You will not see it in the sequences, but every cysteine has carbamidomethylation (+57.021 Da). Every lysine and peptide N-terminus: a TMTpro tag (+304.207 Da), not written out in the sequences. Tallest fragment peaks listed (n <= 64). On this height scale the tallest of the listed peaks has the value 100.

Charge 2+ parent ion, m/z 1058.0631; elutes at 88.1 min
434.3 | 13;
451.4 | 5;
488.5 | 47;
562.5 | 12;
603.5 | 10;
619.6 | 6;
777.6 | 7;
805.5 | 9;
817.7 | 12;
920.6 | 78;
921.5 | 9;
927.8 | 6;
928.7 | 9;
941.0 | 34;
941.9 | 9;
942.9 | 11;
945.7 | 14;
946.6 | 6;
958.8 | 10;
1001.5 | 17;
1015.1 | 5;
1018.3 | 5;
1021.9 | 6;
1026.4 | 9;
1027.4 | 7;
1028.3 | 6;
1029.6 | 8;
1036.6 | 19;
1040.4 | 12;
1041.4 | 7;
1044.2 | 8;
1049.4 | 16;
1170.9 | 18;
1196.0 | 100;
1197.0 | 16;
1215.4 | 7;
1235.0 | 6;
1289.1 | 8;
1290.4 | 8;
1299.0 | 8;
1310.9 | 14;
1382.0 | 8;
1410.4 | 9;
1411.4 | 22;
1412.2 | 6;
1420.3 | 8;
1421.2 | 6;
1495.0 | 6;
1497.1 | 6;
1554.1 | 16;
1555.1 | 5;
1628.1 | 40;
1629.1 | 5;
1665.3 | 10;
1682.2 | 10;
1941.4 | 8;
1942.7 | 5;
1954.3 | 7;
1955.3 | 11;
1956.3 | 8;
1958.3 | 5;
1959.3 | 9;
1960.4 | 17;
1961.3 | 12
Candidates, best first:
#1 EQGWDHIQTIDSLLR 99%
Formula: C87[13C]7H148N24[15N]2O29 | Calculated mass: 2114.1081 Da | Precursor error: +1.7 ppm | Share of listed intensity explained: 60% | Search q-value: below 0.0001 | Precursor neutral mass: 2114.112 Da | Stretches of unproven order: H6-I7, T9-I10, S12-L14
Peak assignments:
1196.0	y10
920.6	b5
488.5	y4
1628.1	b11
1170.9	b7
1197.0	y10 M+1
1049.4	parent-H2O++
1554.1	y13
945.7	y8
1310.9	y11
434.3	b1
817.7	y7
562.5	b2
1682.2	y14
603.5	y5
921.5	b5 M+1
805.5	b4
928.7	y8-NH3
1941.4	b14
1299.0	b8
1382.0	b9-H2O
1029.6	a6
1497.1	y12
619.6	b3
946.6	y8 M+1
1495.0	b10-H2O
927.8	y8-H2O
1555.1	y13 M+1
1629.1	b11 M+1

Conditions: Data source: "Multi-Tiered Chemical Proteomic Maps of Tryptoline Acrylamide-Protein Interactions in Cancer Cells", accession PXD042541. The biological source of the sample is Homo sapiens. Recorded for this sample: strain: Ramos; material: cells. Proteins were subjected to digestion with trypsin. Dissociation method: CID. MS2 resolution: low (0.5 m/z tolerance).